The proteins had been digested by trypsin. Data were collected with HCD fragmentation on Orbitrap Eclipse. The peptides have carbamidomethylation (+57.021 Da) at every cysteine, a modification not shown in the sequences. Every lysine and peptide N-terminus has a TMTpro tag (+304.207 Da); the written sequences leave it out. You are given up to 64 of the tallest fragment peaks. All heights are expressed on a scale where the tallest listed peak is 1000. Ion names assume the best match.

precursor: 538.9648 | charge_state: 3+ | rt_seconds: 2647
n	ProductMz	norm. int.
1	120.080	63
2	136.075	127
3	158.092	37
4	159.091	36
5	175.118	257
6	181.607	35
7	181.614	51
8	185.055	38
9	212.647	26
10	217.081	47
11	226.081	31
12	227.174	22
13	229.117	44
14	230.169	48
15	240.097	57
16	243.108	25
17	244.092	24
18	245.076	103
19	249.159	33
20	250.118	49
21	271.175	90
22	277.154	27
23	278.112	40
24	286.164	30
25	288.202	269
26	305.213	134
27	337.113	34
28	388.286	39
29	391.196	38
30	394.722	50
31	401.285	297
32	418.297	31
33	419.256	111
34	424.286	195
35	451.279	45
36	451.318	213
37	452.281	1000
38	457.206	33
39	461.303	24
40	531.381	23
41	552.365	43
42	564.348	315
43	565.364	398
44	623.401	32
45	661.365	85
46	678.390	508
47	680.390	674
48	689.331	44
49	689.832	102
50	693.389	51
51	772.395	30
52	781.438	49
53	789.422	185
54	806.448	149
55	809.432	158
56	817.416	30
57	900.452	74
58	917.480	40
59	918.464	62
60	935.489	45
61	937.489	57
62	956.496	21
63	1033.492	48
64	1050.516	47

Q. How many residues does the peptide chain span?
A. Peptide length = 10 residues.

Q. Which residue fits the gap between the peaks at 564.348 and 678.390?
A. The gap amounts to 114.042; the matching residue is asparagine (N) at residue mass 114.043.

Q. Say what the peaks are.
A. 175.118 y1 | 288.202 y2 | 401.285 y3 | 564.348 y4 | 678.390 y5 | 806.448 y6 | 935.489 y7 | 1050.516 y8 | 452.281 b1 | 565.364 b2 | 680.390 b3 | 809.432 b4 | 937.489 b5 | 158.092 y1-NH3 | 271.175 y2-NH3 | 661.365 y5-NH3 | 789.422 y6-NH3 | 917.480 y7-H2O | 918.464 y7-NH3 | 1033.492 y8-NH3 | 424.286 a1 | 781.438 a4 | 217.081 DE-CO internal | 227.174 IL internal | 229.117 ID internal | 243.108 QN internal | 245.076 DE internal | 249.159 YI-CO internal | 250.118 NY-CO internal | 277.154 YI internal | 278.112 NY internal | 391.196 NYI internal | 120.080 Imm-F | 136.075 Imm-Y | 305.213 intact tag

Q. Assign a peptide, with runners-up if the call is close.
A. FIDEQNYILR
Conf.: very strong, 99%

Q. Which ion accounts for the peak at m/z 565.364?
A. The signal at m/z 565.364 is annotated b2: the first 2 residues (FI), charge 1+.

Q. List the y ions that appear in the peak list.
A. y1, y2, y3, y4, y5, y6, y7 and y8.

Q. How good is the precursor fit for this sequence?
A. The m/z should be 538.9652 in theory, so the error is -0.8 ppm.